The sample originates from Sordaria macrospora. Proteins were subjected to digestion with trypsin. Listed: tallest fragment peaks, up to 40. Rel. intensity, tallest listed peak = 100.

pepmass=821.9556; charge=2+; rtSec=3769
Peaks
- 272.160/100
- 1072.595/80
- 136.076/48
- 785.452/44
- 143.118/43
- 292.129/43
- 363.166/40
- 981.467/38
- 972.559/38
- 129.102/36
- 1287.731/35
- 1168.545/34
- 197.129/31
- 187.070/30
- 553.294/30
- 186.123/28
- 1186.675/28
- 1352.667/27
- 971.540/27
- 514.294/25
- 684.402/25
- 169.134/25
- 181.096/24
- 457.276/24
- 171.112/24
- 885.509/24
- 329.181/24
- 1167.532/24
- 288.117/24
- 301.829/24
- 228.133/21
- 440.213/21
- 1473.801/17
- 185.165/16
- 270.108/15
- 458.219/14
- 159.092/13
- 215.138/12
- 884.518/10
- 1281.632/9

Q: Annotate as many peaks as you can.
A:
  143.118 a2
  171.112 b2
  228.133 b3
  270.108 internal GET-18
  272.160 y3
  288.117 internal GET
  329.181 internal TGGL
  440.213 b5-18
  457.276 y5
  458.219 b5
  553.294 b6-18
  684.402 y8
  785.452 y9
  884.518 y10
  1072.595 y12

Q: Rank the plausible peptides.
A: {"GIGETITSVTGGLGKPVG": "99%"}

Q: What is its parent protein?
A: Uncharacterized protein (SMACR_01450, A0A8S8ZVA0), residues 124 to 141.

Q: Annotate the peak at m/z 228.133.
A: The annotation at m/z 228.133 is b3, which stands for the first 3 residues (GIG), charge 1+.

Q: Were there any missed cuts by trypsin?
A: It has none.